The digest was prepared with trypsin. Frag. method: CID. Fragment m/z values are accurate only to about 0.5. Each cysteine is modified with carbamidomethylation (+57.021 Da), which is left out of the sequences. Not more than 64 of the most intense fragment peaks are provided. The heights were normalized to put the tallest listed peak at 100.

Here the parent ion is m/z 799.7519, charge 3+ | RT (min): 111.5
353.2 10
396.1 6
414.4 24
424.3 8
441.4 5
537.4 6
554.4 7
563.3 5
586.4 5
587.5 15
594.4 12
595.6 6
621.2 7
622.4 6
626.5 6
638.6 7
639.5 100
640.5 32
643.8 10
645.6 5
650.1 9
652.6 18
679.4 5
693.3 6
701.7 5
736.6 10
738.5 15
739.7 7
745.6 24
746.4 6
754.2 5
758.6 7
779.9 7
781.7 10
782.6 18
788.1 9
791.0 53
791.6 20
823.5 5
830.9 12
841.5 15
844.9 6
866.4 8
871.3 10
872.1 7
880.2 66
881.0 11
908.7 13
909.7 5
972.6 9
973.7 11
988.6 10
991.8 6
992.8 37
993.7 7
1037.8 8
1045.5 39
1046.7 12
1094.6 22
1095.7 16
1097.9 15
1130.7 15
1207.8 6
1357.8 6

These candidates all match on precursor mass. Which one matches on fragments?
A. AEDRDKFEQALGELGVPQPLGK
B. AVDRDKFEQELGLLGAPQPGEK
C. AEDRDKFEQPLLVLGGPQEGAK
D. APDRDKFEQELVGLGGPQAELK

Choice A (AEDRDKFEQALGELGVPQPLGK). Number of matched b and y ions: 17 for A, 1 for B, 4 for C and 1 for D.

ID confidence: very high
Peak annotations:
y4: 414.4
y6: 639.5
y6 M+1: 640.5
b11++: 652.6
b13-H2O++: 736.6
y7: 738.5
y7 M+1: 739.7
b13++: 745.6
b15++: 830.9
b16-H2O++: 871.3
b16++: 880.2
y9: 908.7
y9 M+1: 909.7
b18++: 992.8
y10: 1037.8
y11: 1094.6
y11 M+1: 1095.7
b20++: 1097.9
y12: 1207.8